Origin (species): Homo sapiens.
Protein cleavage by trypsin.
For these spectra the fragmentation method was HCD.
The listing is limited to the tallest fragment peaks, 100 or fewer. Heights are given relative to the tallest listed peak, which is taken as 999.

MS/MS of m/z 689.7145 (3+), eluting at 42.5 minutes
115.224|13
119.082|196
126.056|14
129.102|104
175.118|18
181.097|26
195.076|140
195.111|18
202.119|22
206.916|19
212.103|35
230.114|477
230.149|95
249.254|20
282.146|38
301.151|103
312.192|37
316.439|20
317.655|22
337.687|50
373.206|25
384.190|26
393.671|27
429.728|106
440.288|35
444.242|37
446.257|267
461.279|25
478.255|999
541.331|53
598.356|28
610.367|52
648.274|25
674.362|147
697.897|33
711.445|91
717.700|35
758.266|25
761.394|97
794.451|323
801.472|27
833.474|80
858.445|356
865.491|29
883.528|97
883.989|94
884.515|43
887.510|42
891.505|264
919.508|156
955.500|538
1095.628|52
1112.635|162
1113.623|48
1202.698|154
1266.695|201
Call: TQATGLTKPTLPPSPLM[Oxidation]AAR (prob. 0.99)
Modified residues: oxidation on M17 | Calculated monoisotopic mass: 2066.1194 Da | Cleavages seen: 10 of 19 | Protein's organism: Homo sapiens | Observed mass: 2066.122 Da | Stretches of unproven order: T1-Q2, G5-T7, P9-L11, P15-A19
Fragment assignments: y9^2 = 478.255, y9 = 955.500, b2 = 230.114, y8 = 858.445, y8-64 = 794.451, y9-64^2 = 446.257, y9-64 = 891.505, y12 = 1266.695, b11 = 1112.635, y18^2 = 919.508, y6 = 674.362, y8^2 = 429.728, b3 = 301.151, y7 = 761.394, TK internal = 230.149, y17^2 = 883.989, y16^2 = 833.474, y6-64 = 610.367, y6^2 = 337.687, y18-64^2 = 887.510, PPS internal = 282.146, PTL internal = 312.192, b2-18 = 212.103, LTKP internal = 440.288, y13^2 = 697.897, y16-64^2 = 801.472, b4-18 = 384.190, TGLT internal = 373.206, a2 = 202.119, y1 = 175.118, PP internal = 195.111